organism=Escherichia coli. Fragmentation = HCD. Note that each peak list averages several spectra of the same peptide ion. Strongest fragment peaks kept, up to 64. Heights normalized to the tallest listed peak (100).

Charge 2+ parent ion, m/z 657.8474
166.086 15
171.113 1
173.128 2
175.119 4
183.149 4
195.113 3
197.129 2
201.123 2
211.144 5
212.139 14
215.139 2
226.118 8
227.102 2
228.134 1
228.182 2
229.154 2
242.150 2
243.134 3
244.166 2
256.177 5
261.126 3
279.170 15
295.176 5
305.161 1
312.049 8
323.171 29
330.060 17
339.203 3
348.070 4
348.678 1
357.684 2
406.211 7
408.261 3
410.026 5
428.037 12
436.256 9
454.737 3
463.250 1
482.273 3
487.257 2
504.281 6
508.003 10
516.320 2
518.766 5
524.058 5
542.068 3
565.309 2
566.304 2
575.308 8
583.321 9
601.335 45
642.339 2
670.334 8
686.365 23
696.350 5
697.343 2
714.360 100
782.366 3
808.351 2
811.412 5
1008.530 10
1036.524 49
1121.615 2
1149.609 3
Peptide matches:
1. RVPETMPPQLF, 0.99
Modified residues: none
Chemical formula: C60H95N15O16S
Monoisotopic mass: 1313.6802 Da
Share of listed intensity explained: 73%
Bonds covered: 8 of 10
Source protein: NAD(P)H dehydrogenase (quinone) (wrbA, P0A8G6)
Protein positions: 38-48
Interpreted peaks: 714.360 -> b6, 1036.524 -> b9, 601.335 -> y5, 323.171 -> internal PPQ, 686.365 -> a6, 279.170 -> y2, 166.086 -> y1, 1008.530 -> a9, 583.321 -> b5, 436.256 -> internal PPQL, 226.118 -> internal PQ, 575.308 -> b10²⁺, 406.211 -> b7²⁺, 504.281 -> y4, 518.766 -> b9²⁺, 256.177 -> b2, 811.412 -> b7, 696.350 -> b6-H2O, 1149.609 -> b10, 339.203 -> internal PQL, 454.737 -> b8²⁺, 482.273 -> b4, 195.113 -> internal PP, 197.129 -> internal VP, 227.102 -> internal PE, 228.182 -> a2, 565.309 -> b5-H2O, 357.684 -> b6²⁺, 487.257 -> y4-NH3, 1121.615 -> a10, 697.343 -> b6-H2O 13C, 242.150 -> internal QL, 348.678 -> b6-H2O²⁺